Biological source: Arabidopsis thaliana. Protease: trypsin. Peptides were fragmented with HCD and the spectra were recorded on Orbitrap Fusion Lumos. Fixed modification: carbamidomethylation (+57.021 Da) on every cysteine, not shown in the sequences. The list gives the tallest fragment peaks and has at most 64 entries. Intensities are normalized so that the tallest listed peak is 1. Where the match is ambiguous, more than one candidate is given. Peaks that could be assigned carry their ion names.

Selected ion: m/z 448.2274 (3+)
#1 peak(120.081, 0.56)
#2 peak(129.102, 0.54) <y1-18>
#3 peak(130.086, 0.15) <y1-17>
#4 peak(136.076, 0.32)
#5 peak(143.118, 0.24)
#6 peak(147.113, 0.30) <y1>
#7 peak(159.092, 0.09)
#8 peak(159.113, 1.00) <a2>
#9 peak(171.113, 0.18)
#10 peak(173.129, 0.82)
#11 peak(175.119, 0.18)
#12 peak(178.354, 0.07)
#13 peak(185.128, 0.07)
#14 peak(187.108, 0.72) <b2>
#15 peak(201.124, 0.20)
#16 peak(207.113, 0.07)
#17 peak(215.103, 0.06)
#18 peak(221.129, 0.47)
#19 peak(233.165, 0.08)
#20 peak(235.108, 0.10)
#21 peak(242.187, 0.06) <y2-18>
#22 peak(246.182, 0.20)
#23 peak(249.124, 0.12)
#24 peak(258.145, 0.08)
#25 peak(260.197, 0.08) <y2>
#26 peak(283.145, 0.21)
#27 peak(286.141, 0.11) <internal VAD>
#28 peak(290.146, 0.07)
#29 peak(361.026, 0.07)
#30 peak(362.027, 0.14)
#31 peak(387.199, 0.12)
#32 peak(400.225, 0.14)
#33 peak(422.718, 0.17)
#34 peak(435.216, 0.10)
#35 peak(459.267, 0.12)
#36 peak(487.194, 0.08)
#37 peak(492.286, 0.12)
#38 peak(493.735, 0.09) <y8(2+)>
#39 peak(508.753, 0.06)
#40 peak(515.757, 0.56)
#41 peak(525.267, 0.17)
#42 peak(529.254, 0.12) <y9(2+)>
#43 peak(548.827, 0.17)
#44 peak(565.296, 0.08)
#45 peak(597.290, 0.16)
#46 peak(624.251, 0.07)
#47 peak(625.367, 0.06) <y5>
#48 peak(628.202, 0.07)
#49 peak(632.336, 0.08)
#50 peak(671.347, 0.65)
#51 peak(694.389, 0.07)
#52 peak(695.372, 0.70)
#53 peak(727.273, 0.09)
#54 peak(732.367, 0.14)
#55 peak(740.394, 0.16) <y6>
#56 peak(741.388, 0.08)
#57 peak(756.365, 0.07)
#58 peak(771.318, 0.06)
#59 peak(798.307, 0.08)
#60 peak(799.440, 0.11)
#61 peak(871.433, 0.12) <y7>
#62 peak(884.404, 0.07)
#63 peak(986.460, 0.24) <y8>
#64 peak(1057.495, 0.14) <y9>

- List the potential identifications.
  SVVADMDEHVLK - confident

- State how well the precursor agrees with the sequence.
  The calculated value is m/z 448.2272, and the resulting error is +0.4 ppm.